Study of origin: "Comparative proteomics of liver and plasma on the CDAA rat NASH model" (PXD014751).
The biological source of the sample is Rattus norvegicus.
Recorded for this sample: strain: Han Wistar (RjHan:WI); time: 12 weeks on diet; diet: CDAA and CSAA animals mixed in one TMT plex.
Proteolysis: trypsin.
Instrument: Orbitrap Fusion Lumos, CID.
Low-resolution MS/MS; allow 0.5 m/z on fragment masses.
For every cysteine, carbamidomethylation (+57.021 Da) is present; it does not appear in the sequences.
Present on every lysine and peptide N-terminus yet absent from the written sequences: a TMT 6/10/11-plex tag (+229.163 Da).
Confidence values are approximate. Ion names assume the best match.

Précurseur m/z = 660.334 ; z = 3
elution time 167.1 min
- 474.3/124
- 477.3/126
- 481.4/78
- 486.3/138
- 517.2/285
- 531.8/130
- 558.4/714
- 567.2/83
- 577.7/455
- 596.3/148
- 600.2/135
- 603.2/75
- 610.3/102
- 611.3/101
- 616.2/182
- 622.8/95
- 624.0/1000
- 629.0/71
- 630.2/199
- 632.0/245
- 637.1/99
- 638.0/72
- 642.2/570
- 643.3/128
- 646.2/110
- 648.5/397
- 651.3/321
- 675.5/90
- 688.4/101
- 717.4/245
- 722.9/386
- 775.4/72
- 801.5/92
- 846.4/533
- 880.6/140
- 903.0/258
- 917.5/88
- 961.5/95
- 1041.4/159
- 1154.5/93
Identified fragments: 517.2 is y4; 630.2 is y5; 717.4 is y6; 917.5 is y8; 646.2 is y11^2; 688.4 is b4; 801.5 is b5; 961.5 is b6; 481.4 is b6^2; 531.8 is b7^2; 567.2 is b8^2; 632.0 is b9^2; 675.5 is b10^2; 903.0 is b14^2; 558.4 is b8-H2O^2; 622.8 is b9-H2O^2; 722.9 is b11-H2O^2; 846.4 is y7 or b13^2
Top candidate: DTIELCTAESIDNLR
Estimated confidence: 99%
Could also be: none
Mods: only the fixed ones
Formula: C79[13C]4H140N21[15N]O31S
Monoisotopic mass: 1977.9880 Da
Intensity explained: 45%
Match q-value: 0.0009
Protein match: Phospholipid-transporting ATPase (Atp11c, D3ZFC5)
Taxon: Rattus norvegicus